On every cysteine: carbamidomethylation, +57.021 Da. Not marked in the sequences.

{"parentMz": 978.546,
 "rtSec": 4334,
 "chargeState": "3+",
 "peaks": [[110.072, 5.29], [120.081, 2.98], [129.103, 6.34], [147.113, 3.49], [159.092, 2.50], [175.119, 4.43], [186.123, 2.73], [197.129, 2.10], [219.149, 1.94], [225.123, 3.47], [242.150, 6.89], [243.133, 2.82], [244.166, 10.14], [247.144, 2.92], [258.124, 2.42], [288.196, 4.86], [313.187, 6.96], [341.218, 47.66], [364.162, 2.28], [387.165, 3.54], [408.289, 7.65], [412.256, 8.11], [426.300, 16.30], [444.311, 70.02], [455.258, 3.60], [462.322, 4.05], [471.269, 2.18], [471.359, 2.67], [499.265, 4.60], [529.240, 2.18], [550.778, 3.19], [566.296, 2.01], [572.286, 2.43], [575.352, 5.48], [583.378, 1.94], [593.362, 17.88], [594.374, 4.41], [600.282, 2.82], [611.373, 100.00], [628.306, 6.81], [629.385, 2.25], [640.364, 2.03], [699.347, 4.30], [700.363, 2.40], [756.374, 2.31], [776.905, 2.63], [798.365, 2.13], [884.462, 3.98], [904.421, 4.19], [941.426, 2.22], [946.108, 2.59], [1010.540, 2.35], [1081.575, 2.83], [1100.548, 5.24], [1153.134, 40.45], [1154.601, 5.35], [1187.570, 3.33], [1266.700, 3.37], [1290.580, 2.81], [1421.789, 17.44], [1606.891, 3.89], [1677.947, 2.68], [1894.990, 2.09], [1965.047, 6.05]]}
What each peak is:
147.11	y1 +K
244.17	y2 +P
341.22	y3 +P
412.26	y4 +A
640.36	y6 +EV
1421.79	y13
1606.89	y15 +GK
1677.95	y16 +A
1153.13	y22^2
629.39	b5
129.10	y1-H2O
611.37	b5-H2O
186.12	internal GK
225.12	internal IE-H2O
242.15	internal AAV
243.13	internal IE
258.12	internal AW
313.19	internal AAVA
387.17	internal AWE
159.09	Imm-W
First choice: VIKCKAAVAWEAGKPLSIEEIEVAPPK (strong)
Matched intensity: 53%
Bonds covered: 9 of 26
From protein: Alcohol dehydrogenase class-3 (ADH5, P11766)

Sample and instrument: The sample was prepared from Homo sapiens. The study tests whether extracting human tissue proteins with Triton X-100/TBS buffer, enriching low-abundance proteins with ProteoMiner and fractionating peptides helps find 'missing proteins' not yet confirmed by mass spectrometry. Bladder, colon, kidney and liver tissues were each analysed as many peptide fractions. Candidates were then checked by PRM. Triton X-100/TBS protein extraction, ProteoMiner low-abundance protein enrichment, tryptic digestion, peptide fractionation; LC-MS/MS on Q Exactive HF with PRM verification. Recorded for this sample: material: liver tissue; method: LC-MS/MS, Q Exactive HF. Method used for fragmentation: HCD.